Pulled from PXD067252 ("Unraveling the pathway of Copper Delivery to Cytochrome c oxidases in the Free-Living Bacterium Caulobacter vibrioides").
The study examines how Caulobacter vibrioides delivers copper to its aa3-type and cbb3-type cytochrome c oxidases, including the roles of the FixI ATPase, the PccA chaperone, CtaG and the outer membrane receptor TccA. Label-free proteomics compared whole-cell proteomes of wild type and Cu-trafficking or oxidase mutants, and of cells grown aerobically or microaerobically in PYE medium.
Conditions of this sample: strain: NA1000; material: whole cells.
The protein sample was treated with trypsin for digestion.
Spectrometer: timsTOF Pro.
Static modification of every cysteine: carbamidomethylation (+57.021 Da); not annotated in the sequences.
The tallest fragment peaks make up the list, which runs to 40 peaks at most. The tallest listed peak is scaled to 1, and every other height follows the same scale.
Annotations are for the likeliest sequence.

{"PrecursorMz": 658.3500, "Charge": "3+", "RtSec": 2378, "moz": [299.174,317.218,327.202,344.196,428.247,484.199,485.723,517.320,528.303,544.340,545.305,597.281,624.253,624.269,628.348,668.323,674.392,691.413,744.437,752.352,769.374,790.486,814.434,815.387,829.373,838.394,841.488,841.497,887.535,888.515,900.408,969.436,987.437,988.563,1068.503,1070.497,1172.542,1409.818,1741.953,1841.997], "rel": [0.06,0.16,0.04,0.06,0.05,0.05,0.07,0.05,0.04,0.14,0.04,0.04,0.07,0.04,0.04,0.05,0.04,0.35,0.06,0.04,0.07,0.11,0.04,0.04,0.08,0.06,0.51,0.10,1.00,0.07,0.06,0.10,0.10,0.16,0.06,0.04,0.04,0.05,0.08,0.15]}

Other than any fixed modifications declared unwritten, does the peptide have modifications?
None.

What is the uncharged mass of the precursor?
1972.028 Da, from (m/z − 1.00728) × 3.

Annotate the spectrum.
y3 +GLK 317.218 | y5 +VQ 544.340 | y6 +F 691.413 | y7 +V 790.486 | y8 +P 887.535 | y15++ 814.434 | y17 +TL 1841.997 | b7 829.373 | b8 +A 900.408 | b9 +S 987.437 | y4-NH3 428.247 | y6-NH3 674.392 | y12-NH3++ 628.348 | b9-H2O 969.436 | b10-H2O 1068.503 | internal QGL 299.174 | internal PVF 344.196 | internal SMHQ 484.199

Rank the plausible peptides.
{"MTLSMHQASVPVFVQGLK": "very high"}

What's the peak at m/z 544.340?
The identity of the m/z 544.340 peak is y5: the last 5 residues (VQGLK), charge 1+.